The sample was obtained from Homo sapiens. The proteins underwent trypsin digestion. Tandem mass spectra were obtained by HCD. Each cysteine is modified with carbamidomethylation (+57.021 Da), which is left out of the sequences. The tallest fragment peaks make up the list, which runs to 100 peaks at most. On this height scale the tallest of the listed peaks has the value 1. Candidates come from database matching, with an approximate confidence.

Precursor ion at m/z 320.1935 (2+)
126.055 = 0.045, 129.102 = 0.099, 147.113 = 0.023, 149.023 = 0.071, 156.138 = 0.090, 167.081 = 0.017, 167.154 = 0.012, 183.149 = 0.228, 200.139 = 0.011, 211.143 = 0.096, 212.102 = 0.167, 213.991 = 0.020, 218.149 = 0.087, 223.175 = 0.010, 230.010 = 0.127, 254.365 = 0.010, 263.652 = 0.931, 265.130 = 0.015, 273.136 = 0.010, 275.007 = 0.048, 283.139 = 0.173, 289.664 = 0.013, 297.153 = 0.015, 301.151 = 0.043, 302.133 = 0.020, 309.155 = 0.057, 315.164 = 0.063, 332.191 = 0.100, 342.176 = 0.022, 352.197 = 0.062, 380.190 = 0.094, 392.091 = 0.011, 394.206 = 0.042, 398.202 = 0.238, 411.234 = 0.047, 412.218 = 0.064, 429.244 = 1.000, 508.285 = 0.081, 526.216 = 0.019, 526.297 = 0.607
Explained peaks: 129.102 = y(1)-H2O | 147.113 = y(1) | 183.149 = a(2) | 200.139 = y(2)-H2O | 211.143 = b(2) | 212.102 = int(PN) | 218.149 = y(2) | 263.652 = y(5)++ | 283.139 = int(PNA) | 309.155 = int(PPN) | 315.164 = y(3)-NH3 | 332.191 = y(3) | 380.190 = int(PPNA) | 411.234 = y(4)-H2O | 412.218 = y(4)-NH3 | 429.244 = y(4) | 526.297 = y(5)
Proposed sequence: IPPNAK
Estimated confidence: 99%
Theoretical neutral mass: 638.3752 Da
Explained intensity: 79%
Bond coverage: 5 of 5
Protein: Peptidyl-prolyl cis-trans isomerase FKBP3 (FKBP3, Q00688)
Location: 208-213
Precursor neutral mass: 638.372 Da